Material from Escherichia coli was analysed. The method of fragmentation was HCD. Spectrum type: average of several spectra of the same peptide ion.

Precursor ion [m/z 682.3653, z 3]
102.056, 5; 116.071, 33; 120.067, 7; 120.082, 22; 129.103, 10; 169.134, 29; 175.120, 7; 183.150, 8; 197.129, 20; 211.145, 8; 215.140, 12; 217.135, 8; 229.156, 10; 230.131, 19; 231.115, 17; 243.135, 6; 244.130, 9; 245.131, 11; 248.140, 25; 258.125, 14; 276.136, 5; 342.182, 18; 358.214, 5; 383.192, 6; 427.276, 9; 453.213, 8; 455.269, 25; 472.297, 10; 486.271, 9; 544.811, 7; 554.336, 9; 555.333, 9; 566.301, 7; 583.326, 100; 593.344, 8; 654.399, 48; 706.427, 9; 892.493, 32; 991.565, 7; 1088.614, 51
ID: E(pyro)TLAERQFPVGEIYALAR
Confidence: 0.90
PTMs: cyclisation to pyroglutamate on E1 | Theoretical neutral mass: 2044.0742 Da | Cleavages seen: 6 of 17 | Order taken from the database: E1-F8, G11-E12, Y14-A17
Fragment annotation: 102.056 imm. E | 120.082 imm. F | 175.120 y1 | 383.192 PVGE internal | 544.811 y10++ | 593.344 y5 | 706.427 y6 | 892.493 y8 | 991.565 y9 | 1088.614 y10